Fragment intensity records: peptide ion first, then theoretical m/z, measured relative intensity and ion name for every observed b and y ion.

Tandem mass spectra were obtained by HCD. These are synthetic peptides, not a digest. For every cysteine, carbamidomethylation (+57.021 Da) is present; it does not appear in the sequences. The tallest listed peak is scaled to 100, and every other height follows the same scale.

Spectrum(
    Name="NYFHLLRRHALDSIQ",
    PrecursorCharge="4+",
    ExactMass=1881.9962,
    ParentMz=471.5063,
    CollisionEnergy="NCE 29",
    mzs=np.array([147.076, 768.913, 812.429, 541.955, 512.944, 278.114, 711.399, 425.182, 260.160, 654.857, 548.305, 474.602, 619.339, 868.971, 436.907, 579.650]),
    intensities=np.array([100.0, 76.3, 73.5, 33.1, 29.2, 8.0, 2.9, 2.6, 2.3, 1.9, 1.8, 1.4, 1.4, 1.2, 0.9, 0.7]),
    assignment=["y1", "b12^2", "b13^2", "b13^3", "b12^3", "b2", "b11^2", "b3", "y2", "b10^2", "y9^2", "b11^3", "b9^2", "b14^2", "b10^3", "b14^3"]
)

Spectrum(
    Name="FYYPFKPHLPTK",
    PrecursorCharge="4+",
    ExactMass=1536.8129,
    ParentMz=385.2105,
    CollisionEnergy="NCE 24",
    mzs=np.array([532.816, 345.213, 355.547, 311.139, 692.409, 409.901, 248.160, 147.113, 173.110, 484.290, 540.769, 474.202, 346.708, 614.348, 820.504, 410.756, 458.297, 360.848, 229.652, 464.255, 967.572, 595.356, 571.255, 398.543, 298.182, 718.324, 846.419, 1080.530]),
    intensities=np.array([100.0, 42.5, 23.8, 22.9, 17.8, 13.5, 10.0, 8.3, 8.3, 7.6, 5.9, 5.7, 5.7, 5.4, 5.1, 4.9, 4.8, 4.8, 4.2, 3.5, 2.4, 1.7, 1.2, 1.1, 0.9, 0.2, 0.2, 0.2]),
    assignment=["y9^2", "y3", "y9^3", "b2", "y6", "y10^3", "y2", "y1", "y3^2", "y8^2", "b8^2", "b3", "y6^2", "y10^2", "y7", "y7^2", "y4", "b8^3", "y4^2", "y11^3", "y8", "y5", "b4", "b9^3", "y5^2", "b5", "b6", "b8"]
)

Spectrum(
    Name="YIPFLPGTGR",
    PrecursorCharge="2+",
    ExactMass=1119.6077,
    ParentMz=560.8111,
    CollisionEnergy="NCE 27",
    mzs=np.array([422.737, 487.262, 844.468, 600.346, 277.155, 747.415, 300.677, 521.276, 634.360, 390.210, 479.279, 244.135, 374.207, 374.211, 232.140, 333.188, 175.119]),
    intensities=np.array([100.0, 32.1, 29.0, 10.2, 7.1, 3.8, 1.4, 1.1, 0.8, 0.7, 0.7, 0.5, 0.3, 0.3, 0.1, 0.1, 0.1]),
    assignment=["y8^2", "y5", "y8", "y6", "b2", "y7", "y6^2", "b4", "b5", "y4", "y9^2", "y5^2", "b3", "y7^2", "y2", "y3", "y1"]
)

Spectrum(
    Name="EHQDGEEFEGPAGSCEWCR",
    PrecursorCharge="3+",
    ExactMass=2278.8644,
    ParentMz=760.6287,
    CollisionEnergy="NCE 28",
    mzs=np.array([561.726, 954.356, 590.237, 825.301, 897.334, 1158.433, 1122.446, 1101.412, 810.302, 1179.467, 1025.393, 972.369, 650.271, 521.229, 696.258, 335.150, 175.119, 973.368, 1308.510, 628.247, 654.758, 395.167, 405.655, 579.720, 477.681, 486.688, 735.792, 510.194, 1326.523, 449.171, 567.216, 267.109]),
    intensities=np.array([100.0, 94.2, 59.9, 44.0, 35.4, 34.1, 32.6, 30.1, 26.6, 23.8, 23.7, 22.7, 19.1, 18.9, 15.4, 13.3, 12.4, 12.1, 8.4, 7.1, 6.9, 6.5, 4.0, 3.6, 3.2, 2.9, 2.7, 2.6, 2.5, 2.5, 2.0, 1.8]),
    assignment=["y9^2", "y7", "y10^2", "b7", "y6", "b10", "y9", "b9", "y5", "y10", "y8", "b8", "y4", "y3", "b6", "y2", "y1", "b17^2", "y11", "b11^2", "y11^2", "b3", "y5^2", "b10^2", "y7^2", "b8^2", "b14^2", "b4", "b12", "y6^2", "b5", "b2"]
)

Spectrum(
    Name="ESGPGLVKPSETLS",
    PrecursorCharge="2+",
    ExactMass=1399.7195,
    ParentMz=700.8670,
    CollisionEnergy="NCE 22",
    mzs=np.array([648.346, 591.804, 219.134, 640.330, 564.319, 761.404, 860.472, 592.830, 541.262, 633.309, 1182.600, 320.182, 1081.552, 768.425, 1127.631, 217.082, 973.556, 274.103, 636.346, 428.178, 1184.652, 1030.578, 106.050, 952.510, 449.224, 865.478, 371.156, 1295.684]),
    intensities=np.array([100.0, 86.6, 80.8, 71.8, 67.9, 60.7, 56.0, 52.1, 47.0, 46.6, 40.4, 22.2, 16.7, 14.3, 8.4, 8.0, 7.4, 7.2, 6.8, 6.2, 5.2, 5.1, 4.1, 3.5, 3.0, 2.0, 1.7, 1.7]),
    assignment=["b13^2", "b12^2", "y2", "b7", "y11^2", "y7", "y8", "y12^2", "b6", "y6", "b12", "y3", "b11", "b8", "y11", "b2", "y9", "b3", "y13^2", "b5", "y12", "y10", "y1", "b10", "y4", "b9", "b4", "b13"]
)

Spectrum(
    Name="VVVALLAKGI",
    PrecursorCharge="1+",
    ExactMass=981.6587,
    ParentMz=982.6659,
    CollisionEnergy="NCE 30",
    mzs=np.array([482.334, 369.250, 595.418, 298.213, 317.218, 666.455, 388.255, 851.571, 501.340, 199.144, 614.424, 685.461, 784.529, 794.550]),
    intensities=np.array([100.0, 95.7, 53.0, 50.5, 34.7, 26.7, 24.6, 20.4, 17.2, 15.3, 9.3, 7.4, 4.5, 4.4]),
    assignment=["b5", "b4", "b6", "b3", "y3", "b7", "y4", "b9", "y5", "b2", "y6", "y7", "y8", "b8"]
)

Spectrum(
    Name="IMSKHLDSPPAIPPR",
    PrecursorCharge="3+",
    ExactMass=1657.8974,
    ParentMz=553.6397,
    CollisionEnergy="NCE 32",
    mzs=np.array([650.398, 553.787, 369.224, 374.229, 272.172, 175.119, 600.330, 505.260, 482.309, 707.894, 834.483, 325.703, 413.218, 245.132, 912.461, 773.414, 747.451, 949.510, 589.305, 185.116]),
    intensities=np.array([100.0, 99.9, 53.8, 38.5, 38.4, 33.5, 19.9, 18.7, 18.3, 18.2, 17.4, 13.9, 8.2, 7.8, 7.7, 7.6, 7.5, 7.2, 7.1, 4.5]),
    assignment=["y6", "b10^2", "y3", "y7^2", "y2", "y1", "y11^2", "b9^2", "y4", "y13^2", "y8", "y6^2", "b7^2", "b2", "b8", "y14^2", "y7", "y9", "b11^2", "y3^2"]
)

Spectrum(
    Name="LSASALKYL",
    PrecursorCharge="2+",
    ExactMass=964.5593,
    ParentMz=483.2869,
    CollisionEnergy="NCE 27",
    mzs=np.array([765.451, 852.483, 201.123, 694.413, 423.260, 607.381, 834.472, 536.344, 430.230, 295.165, 132.102, 272.160, 417.740, 543.314, 359.193, 671.409, 347.710, 383.229, 426.745]),
    intensities=np.array([100.0, 98.8, 94.4, 69.1, 50.0, 35.3, 33.3, 30.9, 27.1, 26.5, 20.1, 10.9, 9.7, 7.2, 6.6, 5.8, 4.3, 4.2, 2.4]),
    assignment=["y7", "y8", "b2", "y6", "y3", "y5", "b8", "y4", "b5", "y2", "y1", "b3", "b8^2", "b6", "b4", "b7", "y6^2", "y7^2", "y8^2"]
)

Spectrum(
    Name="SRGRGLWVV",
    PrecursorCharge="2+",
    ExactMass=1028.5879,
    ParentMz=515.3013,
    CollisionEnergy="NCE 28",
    mzs=np.array([456.762, 457.263, 786.462, 407.228, 217.155, 118.086, 244.140, 393.735, 471.785, 314.188, 229.135]),
    intensities=np.array([100.0, 57.8, 36.2, 34.5, 31.2, 22.9, 9.8, 7.8, 6.9, 6.0, 4.8]),
    assignment=["b8^2", "b4", "y7", "b7^2", "y2", "y1", "b2", "y7^2", "y8^2", "b6^2", "b4^2"]
)

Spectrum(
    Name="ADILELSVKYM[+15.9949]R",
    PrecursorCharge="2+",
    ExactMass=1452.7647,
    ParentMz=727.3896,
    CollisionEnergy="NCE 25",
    mzs=np.array([799.413, 300.155, 634.358, 912.497, 1041.540, 542.282, 577.816, 613.313, 485.218, 413.239, 712.381, 1154.624, 521.273, 655.366, 456.752, 691.871, 175.119, 742.398, 322.154, 1279.660, 187.071, 1132.625, 841.467, 969.562, 1267.708, 400.210]),
    intensities=np.array([100.0, 92.1, 91.0, 81.3, 68.7, 63.0, 61.1, 44.5, 42.9, 36.0, 35.8, 29.1, 28.6, 22.9, 14.3, 13.0, 11.7, 9.6, 9.6, 5.5, 4.7, 4.0, 3.1, 1.5, 1.3, 1.2]),
    assignment=["y6", "b3", "y10^2", "y7", "y8", "b5", "y9^2", "y4", "y3", "b4", "y5", "y9", "y8^2", "b6", "y7^2", "y11^2", "y1", "b7", "y2", "b11", "b2", "b10", "b8", "b9", "y10", "y6^2"]
)

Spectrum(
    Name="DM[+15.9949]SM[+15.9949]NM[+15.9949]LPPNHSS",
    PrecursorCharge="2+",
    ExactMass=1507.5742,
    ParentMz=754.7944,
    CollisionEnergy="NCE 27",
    mzs=np.array([638.289, 871.299, 758.215, 541.237, 751.373, 263.070, 623.763, 1246.519, 1012.452, 330.141, 497.137, 350.102, 898.409, 580.247, 1159.487, 611.180, 444.184]),
    intensities=np.array([100.0, 16.1, 10.3, 8.0, 6.1, 5.5, 4.3, 4.0, 3.6, 3.4, 2.4, 2.0, 1.8, 1.6, 1.5, 1.3, 1.2]),
    assignment=["y6", "b7", "b6", "y5", "y7", "b2", "y11^2", "y11", "y9", "y3", "b4", "b3", "y8", "y10^2", "y10", "b5", "y4"]
)

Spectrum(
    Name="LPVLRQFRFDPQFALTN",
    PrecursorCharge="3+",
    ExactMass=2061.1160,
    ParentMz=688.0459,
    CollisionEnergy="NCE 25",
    mzs=np.array([915.015, 858.473, 965.539, 822.954, 133.061, 234.108, 749.420, 636.864, 347.193]),
    intensities=np.array([100.0, 85.5, 46.8, 37.1, 36.2, 30.2, 28.9, 27.2, 5.3]),
    assignment=["b15^2", "b14^2", "b16^2", "b13^2", "y1", "y2", "b12^2", "b10^2", "y3"]
)

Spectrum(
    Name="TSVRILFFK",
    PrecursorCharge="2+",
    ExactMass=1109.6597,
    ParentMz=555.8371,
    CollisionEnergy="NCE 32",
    mzs=np.array([817.493, 147.113, 964.561, 294.181, 670.425, 441.250, 444.257, 557.341, 335.716, 922.587, 189.087, 505.313, 554.334, 823.519, 409.250, 667.418, 461.797, 1009.619, 279.174]),
    intensities=np.array([100.0, 55.8, 48.0, 47.5, 42.6, 14.8, 10.2, 9.9, 6.2, 5.8, 4.6, 4.2, 3.9, 3.7, 3.3, 3.0, 2.8, 2.5, 1.4]),
    assignment=["b7", "y1", "b8", "y2", "b6", "y3", "b4", "b5", "b6^2", "y7", "b2", "y8^2", "y4", "y6", "b7^2", "y5", "y7^2", "y8", "b5^2"]
)